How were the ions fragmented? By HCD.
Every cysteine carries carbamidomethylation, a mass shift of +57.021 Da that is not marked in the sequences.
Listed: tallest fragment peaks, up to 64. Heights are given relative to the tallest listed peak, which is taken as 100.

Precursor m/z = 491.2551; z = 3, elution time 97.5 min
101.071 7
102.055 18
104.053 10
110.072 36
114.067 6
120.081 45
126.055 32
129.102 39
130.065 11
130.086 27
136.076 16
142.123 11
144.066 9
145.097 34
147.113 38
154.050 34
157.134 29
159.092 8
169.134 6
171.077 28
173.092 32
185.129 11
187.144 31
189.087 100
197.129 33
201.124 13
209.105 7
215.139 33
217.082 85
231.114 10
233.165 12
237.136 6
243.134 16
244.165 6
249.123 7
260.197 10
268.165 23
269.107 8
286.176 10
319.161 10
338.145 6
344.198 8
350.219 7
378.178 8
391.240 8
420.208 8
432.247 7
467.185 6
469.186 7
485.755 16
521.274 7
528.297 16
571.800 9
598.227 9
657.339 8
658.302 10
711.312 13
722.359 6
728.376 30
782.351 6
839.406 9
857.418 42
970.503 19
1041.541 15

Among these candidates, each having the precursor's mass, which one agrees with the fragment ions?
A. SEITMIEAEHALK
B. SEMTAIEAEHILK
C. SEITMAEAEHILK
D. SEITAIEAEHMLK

D fits best.

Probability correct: 0.99
Assigned peaks: 189.087 = a(2) | 217.082 = b(2) | 857.418 = y(7) | 129.102 = y(1)-H2O | 147.113 = y(1) | 110.072 = H immonium | 145.097 = int. TA-CO | 215.139 = int. IT | 197.129 = int. IT-H2O | 173.092 = int. TA | 187.144 = int. IT-CO | 728.376 = y(6) | 157.134 = int. AI-CO | 130.086 = y(1)-NH3 | 268.165 = int. ITA-H2O | 970.503 = y(8) | 102.055 = E immonium | 485.755 = y(8)²⁺ | 243.134 = int. EI | 528.297 = y(4) | 1041.541 = y(9) | 185.129 = int. AI | 286.176 = int. ITA | 260.197 = y(2) | 104.053 = M immonium | 571.800 = y(10)²⁺ | 839.406 = y(7)-H2O | 269.107 = int. HM | 391.240 = y(3) | 420.208 = y(7)-H2O²⁺ | 657.339 = y(5) | 521.274 = y(9)²⁺ | 469.186 = int. AEHM | 338.145 = int. AEH